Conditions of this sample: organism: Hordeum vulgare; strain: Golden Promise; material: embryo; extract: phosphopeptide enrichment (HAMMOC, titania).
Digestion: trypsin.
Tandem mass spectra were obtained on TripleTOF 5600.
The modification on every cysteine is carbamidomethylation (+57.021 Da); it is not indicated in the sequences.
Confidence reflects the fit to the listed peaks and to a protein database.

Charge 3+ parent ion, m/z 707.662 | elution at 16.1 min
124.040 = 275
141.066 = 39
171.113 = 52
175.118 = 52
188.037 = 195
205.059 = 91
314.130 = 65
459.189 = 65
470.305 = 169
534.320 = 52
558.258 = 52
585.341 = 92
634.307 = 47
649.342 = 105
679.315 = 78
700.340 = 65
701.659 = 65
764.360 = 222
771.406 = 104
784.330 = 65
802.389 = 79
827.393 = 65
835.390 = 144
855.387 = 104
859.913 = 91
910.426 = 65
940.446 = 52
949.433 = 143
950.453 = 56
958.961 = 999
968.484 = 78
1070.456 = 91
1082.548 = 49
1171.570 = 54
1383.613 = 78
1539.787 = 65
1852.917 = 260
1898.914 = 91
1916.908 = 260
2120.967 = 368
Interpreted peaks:
175.12,y1
649.34,y5
764.36,y6
835.39,y7
949.43,y8
802.39,y15(2+)
859.91,y16(2+)
910.43,y17(2+)
1916.91,y18
958.96,y18(2+)
679.32,b14(2+)
470.31,y4-CH4SO
1539.79,y15-CH4SO
1852.92,y18-CH4SO
1898.91,y18-H2O
950.45,y18-NH3(2+)
141.07,b2-CH4SO
784.33,b8-H2O
701.66,prec-H2O(3+)
2120.97,prec
Potential peptides:
1. GM(ox)PTDAGRGEALNADDVM(ox)IR (0.90)
PTMs: oxidation on M2 and oxidation on M18 | Calculated mass: 2119.9627 Da | Intensity explained: 66% | Precursor neutral mass: 2119.964 Da